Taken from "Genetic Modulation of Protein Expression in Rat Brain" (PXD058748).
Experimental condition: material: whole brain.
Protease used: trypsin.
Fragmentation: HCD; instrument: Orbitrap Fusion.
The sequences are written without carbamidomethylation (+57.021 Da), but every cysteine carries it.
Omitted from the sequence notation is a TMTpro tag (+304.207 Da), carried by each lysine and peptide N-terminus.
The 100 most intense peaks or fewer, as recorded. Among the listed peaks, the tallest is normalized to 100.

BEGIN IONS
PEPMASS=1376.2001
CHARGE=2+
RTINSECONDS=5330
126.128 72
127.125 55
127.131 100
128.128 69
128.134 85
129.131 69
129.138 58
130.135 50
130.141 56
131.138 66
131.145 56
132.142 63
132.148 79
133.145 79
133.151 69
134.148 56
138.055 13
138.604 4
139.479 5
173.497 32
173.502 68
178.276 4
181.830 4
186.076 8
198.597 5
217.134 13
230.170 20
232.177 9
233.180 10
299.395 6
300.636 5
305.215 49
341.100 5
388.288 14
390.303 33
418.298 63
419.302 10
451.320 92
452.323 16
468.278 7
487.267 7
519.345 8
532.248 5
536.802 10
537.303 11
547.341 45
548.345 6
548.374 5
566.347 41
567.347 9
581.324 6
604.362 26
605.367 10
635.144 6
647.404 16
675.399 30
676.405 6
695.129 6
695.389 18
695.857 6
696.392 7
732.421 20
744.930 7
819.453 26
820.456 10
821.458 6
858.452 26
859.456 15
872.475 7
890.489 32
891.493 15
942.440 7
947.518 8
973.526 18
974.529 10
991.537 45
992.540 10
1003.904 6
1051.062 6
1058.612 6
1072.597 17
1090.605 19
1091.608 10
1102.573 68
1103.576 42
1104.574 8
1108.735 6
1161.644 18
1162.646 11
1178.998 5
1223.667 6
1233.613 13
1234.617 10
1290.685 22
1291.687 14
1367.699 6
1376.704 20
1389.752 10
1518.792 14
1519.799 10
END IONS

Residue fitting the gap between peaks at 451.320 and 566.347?
A difference of 115.027 is observed; it matches aspartate (D), residue mass 115.027.

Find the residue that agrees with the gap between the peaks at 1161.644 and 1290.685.
The spacing of 129.041 matches glutamate (E), whose residue mass is 129.043.

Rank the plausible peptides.
LEGAGSATVAEVEMPFYEDK
Confidence: firm
Next best: none

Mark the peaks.
126.128: reporter ion, 127.125: reporter ion, 127.131: reporter ion, 128.128: reporter ion, 128.134: reporter ion, 129.131: reporter ion, 129.138: reporter ion, 130.135: reporter ion, 130.141: reporter ion, 131.138: reporter ion, 131.145: reporter ion, 132.142: reporter ion, 132.148: reporter ion, 133.145: reporter ion, 133.151: reporter ion, 134.148: reporter ion, 305.215: intact tag, 390.303: a1, 418.298: b1, 419.302: b1+i, 451.320: y1, 452.323: y1+i, 519.345: a2, 547.341: b2, 548.345: b2+i, 566.347: y2, 567.347: y2+i, 604.362: b3, 605.367: b3+i, 647.404: a4, 675.399: b4, 676.405: b4+i, 695.389: y3, 696.392: y3+i, 732.421: b5, 819.453: b6, 820.456: b6+i, 821.458: b6+2i, 858.452: y4, 859.456: y4+i, 872.475: b7-H2O, 890.489: b7, 891.493: b7+i, 973.526: b8-H2O, 974.529: b8-H2O+i, 991.537: b8, 992.540: b8+i, 1072.597: b9-H2O, 1090.605: b9, 1091.608: b9+i, 1102.573: y6, 1103.576: y6+i, 1104.574: y6+2i, 1161.644: b10, 1162.646: b10+i, 1233.613: y7, 1234.617: y7+i, 1290.685: b11, 1291.687: b11+i, 1367.699: parent-NH3^2, 1389.752: b12, 1518.792: b13, 1519.799: b13+i

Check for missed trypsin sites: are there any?
Zero.

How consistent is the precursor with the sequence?
The calculated m/z equals 1376.2058; accordingly, the error equals -4.1 ppm.